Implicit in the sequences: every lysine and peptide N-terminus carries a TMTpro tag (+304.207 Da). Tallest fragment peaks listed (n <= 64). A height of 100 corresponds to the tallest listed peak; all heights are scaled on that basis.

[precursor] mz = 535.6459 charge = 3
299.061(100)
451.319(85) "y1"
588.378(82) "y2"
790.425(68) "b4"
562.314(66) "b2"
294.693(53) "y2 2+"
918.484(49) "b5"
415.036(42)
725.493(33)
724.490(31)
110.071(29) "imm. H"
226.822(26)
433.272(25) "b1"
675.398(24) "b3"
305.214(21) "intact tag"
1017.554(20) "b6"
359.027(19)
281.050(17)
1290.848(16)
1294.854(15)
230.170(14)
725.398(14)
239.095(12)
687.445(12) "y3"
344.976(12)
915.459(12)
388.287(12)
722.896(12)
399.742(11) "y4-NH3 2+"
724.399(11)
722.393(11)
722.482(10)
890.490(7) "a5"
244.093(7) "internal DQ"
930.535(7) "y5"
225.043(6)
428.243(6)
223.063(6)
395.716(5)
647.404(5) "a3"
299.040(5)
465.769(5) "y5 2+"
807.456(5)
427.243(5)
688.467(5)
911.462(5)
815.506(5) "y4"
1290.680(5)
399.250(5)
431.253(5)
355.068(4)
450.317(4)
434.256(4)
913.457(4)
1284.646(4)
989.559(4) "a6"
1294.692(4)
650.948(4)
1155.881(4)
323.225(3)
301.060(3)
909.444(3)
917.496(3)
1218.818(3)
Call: QEIDQVHK 99%
Mods: only the fixed ones
Calculated monoisotopic mass: 1603.9179 Da
Precursor mass error: -1.3 ppm
Explained intensity: 53%
Bond coverage: 7 of 7
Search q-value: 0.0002
Protein match: chorismate mutase (Bd0925, Q6MPD2)
Position in protein: 9-16
Taxon: Bdellovibrio bacteriovorus
Order not shown by the fragments: none

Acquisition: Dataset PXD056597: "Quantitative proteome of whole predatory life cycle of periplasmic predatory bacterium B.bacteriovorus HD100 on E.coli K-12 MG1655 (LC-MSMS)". The sample was obtained from Bdellovibrio bacteriovorus HD100. The sample: strain: HD100 and K-12 MG1655; material: cell pellet; genotype: wild type; medium: Ca/HEPES buffer. Digestion enzyme: trypsin. The instrument in this experiment was Orbitrap Fusion Lumos.